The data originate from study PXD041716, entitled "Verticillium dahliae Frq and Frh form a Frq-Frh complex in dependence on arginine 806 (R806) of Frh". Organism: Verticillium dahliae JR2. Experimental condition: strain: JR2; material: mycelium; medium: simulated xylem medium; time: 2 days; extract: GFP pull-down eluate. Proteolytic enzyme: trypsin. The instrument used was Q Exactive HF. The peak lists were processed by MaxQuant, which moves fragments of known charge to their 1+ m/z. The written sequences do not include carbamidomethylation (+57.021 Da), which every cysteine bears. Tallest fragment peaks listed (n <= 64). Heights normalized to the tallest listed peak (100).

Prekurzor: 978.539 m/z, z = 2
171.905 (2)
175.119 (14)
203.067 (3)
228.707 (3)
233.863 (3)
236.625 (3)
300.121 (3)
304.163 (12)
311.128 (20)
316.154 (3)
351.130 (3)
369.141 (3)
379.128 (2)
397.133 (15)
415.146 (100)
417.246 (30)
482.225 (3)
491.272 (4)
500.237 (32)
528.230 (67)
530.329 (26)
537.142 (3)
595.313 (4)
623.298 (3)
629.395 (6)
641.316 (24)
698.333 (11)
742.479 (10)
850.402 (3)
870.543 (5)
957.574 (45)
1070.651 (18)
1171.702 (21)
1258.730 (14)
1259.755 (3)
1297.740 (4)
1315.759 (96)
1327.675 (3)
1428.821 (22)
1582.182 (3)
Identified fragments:
mz,ion
175.119,y1
203.067,internal-SD
300.121,b3
304.163,y2
397.133,b4-H2O
415.146,b4
417.246,y3
500.237,a5
528.230,b5
530.329,y4
623.298,b6-H2O
629.395,y5
641.316,b6
698.333,b7
742.479,y6
870.543,y7
957.574,y8
1070.651,y9
1171.702,y10
1258.730,y11
1297.740,y12-H2O
1315.759,y12
1327.675,b13
1428.821,y13
Shortlist:
#1 [Gln->pyro-Glu]-QTSDLIGSTLSQLVILER | secure, 99%
Calculated mass: 1955.0575 Da | Intensity explained: 90% | Backbone bonds with an ion: 15 of 17 | Neutral mass: 1955.063 Da | Order not shown by the fragments: Q1-S3